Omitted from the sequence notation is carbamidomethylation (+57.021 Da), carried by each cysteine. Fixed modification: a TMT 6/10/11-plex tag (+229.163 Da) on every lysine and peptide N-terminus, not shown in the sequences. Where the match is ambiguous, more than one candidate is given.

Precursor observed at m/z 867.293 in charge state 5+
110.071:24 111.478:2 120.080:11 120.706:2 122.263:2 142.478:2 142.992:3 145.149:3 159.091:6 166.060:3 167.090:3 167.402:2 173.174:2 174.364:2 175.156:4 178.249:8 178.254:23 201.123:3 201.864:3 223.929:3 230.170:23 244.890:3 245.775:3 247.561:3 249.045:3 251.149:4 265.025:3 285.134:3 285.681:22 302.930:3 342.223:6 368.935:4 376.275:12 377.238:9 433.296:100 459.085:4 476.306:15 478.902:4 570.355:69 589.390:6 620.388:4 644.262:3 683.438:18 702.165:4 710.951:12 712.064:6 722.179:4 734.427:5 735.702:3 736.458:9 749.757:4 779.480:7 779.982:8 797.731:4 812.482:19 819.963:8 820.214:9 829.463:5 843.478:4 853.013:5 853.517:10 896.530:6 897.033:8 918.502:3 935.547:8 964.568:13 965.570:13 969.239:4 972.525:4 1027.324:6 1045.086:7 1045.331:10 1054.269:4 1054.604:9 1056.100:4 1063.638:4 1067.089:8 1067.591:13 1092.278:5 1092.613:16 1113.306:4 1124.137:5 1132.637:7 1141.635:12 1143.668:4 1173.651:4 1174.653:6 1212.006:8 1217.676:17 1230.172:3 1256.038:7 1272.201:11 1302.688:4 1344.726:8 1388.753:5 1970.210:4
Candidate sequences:
1) FVIFLDVKHFSPEDLTVKVQEDFVEIHGK 99%
Modifications: only the fixed ones | Explained intensity: 60% | Backbone bonds with an ion: 19 of 28 | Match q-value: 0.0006 | Precursor neutral mass: 4331.429 Da | Stretches of unproven order: L5-D6, P12-D14, L15-Q20, F23-V24
Fragment matches: 110.071 H immonium | 120.080 F immonium | 201.123 int. TV | 230.170 tag ion | 251.149 int. IH | 285.134 int. HF | 285.681 y3++ | 342.223 y4++ | 376.275 y1 | 377.238 b1 | 433.296 y2 | 476.306 b2 | 570.355 y3 | 589.390 b3 | 683.438 y4 | 710.951 b8++ | 736.458 b4 | 779.480 b9++ | 779.982 b9++ isotope | 812.482 y5 | 853.013 b10++ | 853.517 b10++ isotope | 896.530 b11++ | 897.033 b11++ isotope | 964.568 b6 | 965.570 b6 isotope | 1063.638 b7 | 1067.089 b14++ | 1067.591 b14++ isotope | 1092.278 b22+++ | 1092.613 b22+++ isotope | 1173.651 y8 | 1302.688 y9

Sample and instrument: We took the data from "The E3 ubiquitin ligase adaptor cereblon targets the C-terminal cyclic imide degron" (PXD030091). Species listed for the study: Homo sapiens and Bos taurus. Conditions of this sample: material: eye lens; extract: tryptic peptides, high-pH reversed-phase fraction; fraction: 4. Protein cleavage by trypsin. Acquisition details: instrument Orbitrap Fusion Lumos, fragmentation HCD.